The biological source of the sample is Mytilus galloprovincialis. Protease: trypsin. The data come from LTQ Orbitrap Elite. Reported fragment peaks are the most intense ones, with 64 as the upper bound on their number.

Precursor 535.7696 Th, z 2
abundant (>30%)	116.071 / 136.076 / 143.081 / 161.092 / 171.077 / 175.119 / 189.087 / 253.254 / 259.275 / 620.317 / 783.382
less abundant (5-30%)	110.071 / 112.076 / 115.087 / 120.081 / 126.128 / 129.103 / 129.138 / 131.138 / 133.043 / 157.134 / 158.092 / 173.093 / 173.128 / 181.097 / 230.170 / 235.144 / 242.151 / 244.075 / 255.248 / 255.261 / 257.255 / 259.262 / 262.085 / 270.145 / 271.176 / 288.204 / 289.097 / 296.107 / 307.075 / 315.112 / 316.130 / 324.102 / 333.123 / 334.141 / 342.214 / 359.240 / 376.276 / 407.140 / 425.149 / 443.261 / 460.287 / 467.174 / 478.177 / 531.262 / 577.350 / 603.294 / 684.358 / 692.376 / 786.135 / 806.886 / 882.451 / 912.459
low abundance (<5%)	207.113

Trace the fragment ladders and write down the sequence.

The 2+ precursor at m/z 535.7696 corresponds to a neutral mass of 1069.525 Da.

y series (read from the C-terminus; start 19.018, water plus a proton):
y1 175.119: +156.101 = R
y2 288.204: +113.085 = L/I
y3 359.240: +71.036 = A
y4 460.287: +101.047 = T
y5 620.317: +160.030 = C(+57.02)
y6 783.382: +163.065 = Y
y7 882.451: +99.069 = V
Subtracting the last y ion from MH+: 188.08 = perhaps G + M, or S + T (order unknown)

The steps fix {188.08}VYC[Carbamidomethyl]TALR, where a mass stands for residues that they leave open. Read L as L or I.

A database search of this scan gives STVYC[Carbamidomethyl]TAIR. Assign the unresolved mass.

- ST: calculated 188.080, observed 188.08
Calculated mass 1069.523 Da; observed 1069.525 Da.

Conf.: 99%
Fragment matches:
783.382 y6
136.076 immonium Y
620.317 y5
171.077 b2-18
175.119 y1
161.092 a2
189.087 b2
460.287 y4
882.451 y7
315.112 int. C[Carbamidomethyl]TA-18
270.145 b3-18
324.102 int. YC[Carbamidomethyl]
333.123 int. C[Carbamidomethyl]TA
359.240 y3
133.043 immonium C(cam)
425.149 int. YC[Carbamidomethyl]T
603.294 y5-17
271.176 y2-17
262.085 int. C[Carbamidomethyl]T
342.214 y3-17
244.075 int. C[Carbamidomethyl]T-18
407.140 int. YC[Carbamidomethyl]T-18
158.092 y1-17
173.093 int. TA
288.204 y2
443.261 y4-17
296.107 int. YC[Carbamidomethyl]-28